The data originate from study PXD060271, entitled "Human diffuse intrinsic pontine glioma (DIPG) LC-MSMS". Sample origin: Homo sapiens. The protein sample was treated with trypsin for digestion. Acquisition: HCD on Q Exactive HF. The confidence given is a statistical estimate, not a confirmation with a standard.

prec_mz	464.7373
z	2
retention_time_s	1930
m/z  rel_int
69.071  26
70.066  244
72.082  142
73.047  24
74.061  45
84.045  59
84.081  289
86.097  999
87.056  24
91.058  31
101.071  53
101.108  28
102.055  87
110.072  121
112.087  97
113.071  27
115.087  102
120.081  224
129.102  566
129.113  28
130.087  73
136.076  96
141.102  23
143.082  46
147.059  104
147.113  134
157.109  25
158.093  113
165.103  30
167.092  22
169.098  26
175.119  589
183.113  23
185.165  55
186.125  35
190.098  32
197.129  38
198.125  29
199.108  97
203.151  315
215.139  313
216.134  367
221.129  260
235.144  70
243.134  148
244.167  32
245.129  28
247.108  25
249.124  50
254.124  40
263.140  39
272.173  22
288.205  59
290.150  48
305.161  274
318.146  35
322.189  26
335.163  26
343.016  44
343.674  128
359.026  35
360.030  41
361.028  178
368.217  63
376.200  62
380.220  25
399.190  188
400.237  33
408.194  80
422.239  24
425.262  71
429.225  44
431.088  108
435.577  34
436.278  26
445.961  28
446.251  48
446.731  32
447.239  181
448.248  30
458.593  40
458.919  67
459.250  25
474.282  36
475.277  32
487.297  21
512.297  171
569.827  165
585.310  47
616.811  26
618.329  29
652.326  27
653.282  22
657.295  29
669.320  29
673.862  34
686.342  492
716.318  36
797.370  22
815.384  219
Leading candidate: IEC(pam)SHIR (0.90)
Modifications: propionamide on C3
Chemical formula: C38H65N13O12S
Backbone bonds with an ion: 6 of 6
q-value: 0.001
Source protein: Nucleolar protein 16 (NOP16, Q9Y3C1)
Precursor neutral mass: 927.460 Da
Ion assignments:
84.045: Imm-E-18
86.097: Imm-L/I
102.055: Imm-E
110.072: Imm-H
112.087: Imm-R-17
129.113: Imm-R
157.109: y1-18
158.093: y1-17
175.119: y1
215.139: a2
243.134: b2
288.205: y2
335.163: y5-17^2
343.674: y5^2
399.190: y6-18^2
408.194: y6^2
425.262: y3
512.297: y4
669.320: y5-17
686.342: y5
797.370: y6-18
815.384: y6